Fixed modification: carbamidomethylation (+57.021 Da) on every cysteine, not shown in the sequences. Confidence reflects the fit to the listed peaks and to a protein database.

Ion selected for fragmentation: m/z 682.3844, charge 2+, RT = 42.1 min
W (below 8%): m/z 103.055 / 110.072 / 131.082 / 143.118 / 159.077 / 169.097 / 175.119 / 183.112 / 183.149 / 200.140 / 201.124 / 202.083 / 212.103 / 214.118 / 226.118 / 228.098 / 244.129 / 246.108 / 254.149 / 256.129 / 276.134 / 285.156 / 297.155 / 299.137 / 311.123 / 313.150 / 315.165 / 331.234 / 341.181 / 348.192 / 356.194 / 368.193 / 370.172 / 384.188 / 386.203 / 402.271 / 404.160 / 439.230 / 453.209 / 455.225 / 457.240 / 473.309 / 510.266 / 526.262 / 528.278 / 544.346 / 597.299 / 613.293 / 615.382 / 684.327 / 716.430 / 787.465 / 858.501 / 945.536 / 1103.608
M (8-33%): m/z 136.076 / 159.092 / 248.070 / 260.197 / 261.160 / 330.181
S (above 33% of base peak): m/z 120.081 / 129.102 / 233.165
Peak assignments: 260.20 (y2 +KL), 331.23 (y3 +A), 402.27 (y4 +A), 473.31 (y5 +A), 544.35 (y6 +A), 615.38 (y7 +A), 716.43 (y8 +T), 787.47 (y9 +A), 858.50 (y10 +A), 945.54 (y11 +S), 1103.61 (y13 +SA), 261.16 (b2 +FL), 348.19 (b3 +S), 330.18 (b3-18), 233.17 (a2), 131.08 (int SA-28), 159.08 (int SA), 183.11 (int LS-18), 200.14 (int AK), 201.12 (int LS), 214.12 (int AAA), 226.12 (int AAT-18), 228.10 (int SAS-18), 244.13 (int AAT), 246.11 (int SAS), 285.16 (int AAAA), 315.17 (int AATA), 120.08 (F immonium)
Best hit: FLSASAATAAAAAKL, probability 0.99
Mods: none
Chemical formula: C61H102N16O19
Calculated mass: 1362.7507 Da
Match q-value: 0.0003
Order taken from the database: F1-L2, K14-L15

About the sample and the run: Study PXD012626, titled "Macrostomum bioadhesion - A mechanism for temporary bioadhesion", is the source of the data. Sample species: Macrostomum lignano. Sample details: strain: DV1. The peptides come from proteins digested with trypsin. Mass spectrometer Q Exactive, fragmentation HCD.